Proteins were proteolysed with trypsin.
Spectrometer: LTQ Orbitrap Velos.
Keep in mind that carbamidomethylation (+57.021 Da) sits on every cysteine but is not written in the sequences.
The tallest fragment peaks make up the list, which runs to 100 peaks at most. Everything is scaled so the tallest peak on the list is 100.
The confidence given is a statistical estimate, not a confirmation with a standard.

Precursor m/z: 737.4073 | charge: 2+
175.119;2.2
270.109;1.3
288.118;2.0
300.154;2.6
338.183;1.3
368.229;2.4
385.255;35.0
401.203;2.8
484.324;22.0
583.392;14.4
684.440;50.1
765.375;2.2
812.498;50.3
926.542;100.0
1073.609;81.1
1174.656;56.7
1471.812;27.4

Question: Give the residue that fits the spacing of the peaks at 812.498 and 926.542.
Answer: The distance between the peaks is 114.044, which fits the residue mass of asparagine (N), 114.043.

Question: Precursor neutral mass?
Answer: 1472.800 Da, calculated as (m/z − 1.00728) × 2.

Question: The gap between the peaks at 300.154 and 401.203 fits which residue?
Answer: A difference of 101.049 is observed; it matches threonine (T), residue mass 101.048.

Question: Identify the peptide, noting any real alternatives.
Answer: LGETFNQTVVPLR
Reliability: 99%

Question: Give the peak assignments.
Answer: 175.119: y1; 270.109: internal-GET-H2O; 288.118: internal-GET; 300.154: b3; 368.229: y3-NH3; 385.255: y3; 401.203: b4; 484.324: y4; 583.392: y5; 684.440: y6; 812.498: y7; 926.542: y8; 1073.609: y9; 1174.656: y10

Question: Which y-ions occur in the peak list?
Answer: y1, y3, y4, y5, y6, y7, y8, y9 and y10.